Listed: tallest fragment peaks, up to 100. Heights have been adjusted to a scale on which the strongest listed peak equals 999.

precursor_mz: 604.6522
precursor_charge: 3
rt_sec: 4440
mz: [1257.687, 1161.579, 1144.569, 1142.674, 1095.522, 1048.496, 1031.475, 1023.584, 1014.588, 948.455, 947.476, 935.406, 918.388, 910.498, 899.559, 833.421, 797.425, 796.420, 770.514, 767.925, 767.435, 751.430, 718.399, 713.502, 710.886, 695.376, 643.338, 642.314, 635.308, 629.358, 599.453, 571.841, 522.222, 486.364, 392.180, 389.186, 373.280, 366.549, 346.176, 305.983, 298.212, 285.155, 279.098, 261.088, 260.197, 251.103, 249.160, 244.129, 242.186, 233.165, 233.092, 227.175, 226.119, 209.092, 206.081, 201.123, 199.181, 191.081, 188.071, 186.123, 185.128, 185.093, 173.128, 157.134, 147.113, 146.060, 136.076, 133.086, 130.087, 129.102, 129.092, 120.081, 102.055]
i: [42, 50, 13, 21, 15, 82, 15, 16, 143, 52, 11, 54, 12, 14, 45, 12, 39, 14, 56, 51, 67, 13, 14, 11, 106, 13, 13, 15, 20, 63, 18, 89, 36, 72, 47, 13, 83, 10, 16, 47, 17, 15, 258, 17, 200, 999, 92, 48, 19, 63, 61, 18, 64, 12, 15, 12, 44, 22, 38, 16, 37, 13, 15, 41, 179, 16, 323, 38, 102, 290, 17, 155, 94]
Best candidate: DYIYDKDEGNILILK
Certainty: 99%
Other contenders: -
Modifications: none
Elemental formula: C83H130N18O27
Monoisotopic mass: 1810.9353 Da
Precursor mass error: -0.3 ppm
Share of listed intensity explained: 72%
Bond coverage: 13 of 14
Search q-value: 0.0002
From protein: tRNA 2-selenouridine synthase,selenophosphate-dependent Rhodanese-like domain protein (CD630_13250, Q18BI8)
Location: 256-270
Taxon: Clostridioides difficile
Neutral mass: 1810.935 Da
Assigned peaks:
102.055	imm. E
129.102	y1-H2O+
130.087	y1-NH3+
136.076	imm. Y
147.113	y1+
199.181	internal IL-CO
227.175	internal IL
242.186	y2-H2O+
244.129	internal DK
251.103	a2+
260.197	y2+
261.088	b2-H2O+
279.098	b2+
285.155	internal GNI
373.280	y3+
392.180	b3+
486.364	y4+
522.222	internal YDKD
571.841	y10++
599.453	y5+
629.358	y11++
710.886	y12++
713.502	y6+
767.435	y13++
770.514	y7+
833.421	b14++
899.559	y8+
1014.588	y9+
1142.674	y10+
1257.687	y11+

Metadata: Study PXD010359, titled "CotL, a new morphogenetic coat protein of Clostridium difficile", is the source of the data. The sample was taken from Clostridioides difficile 630. Experimental condition: strain: 630; material: spores; extract: total spore proteins, urea 8 M. Proteins were cut into peptides with trypsin. Peptides were fragmented with HCD and the spectra were recorded on Q Exactive HF.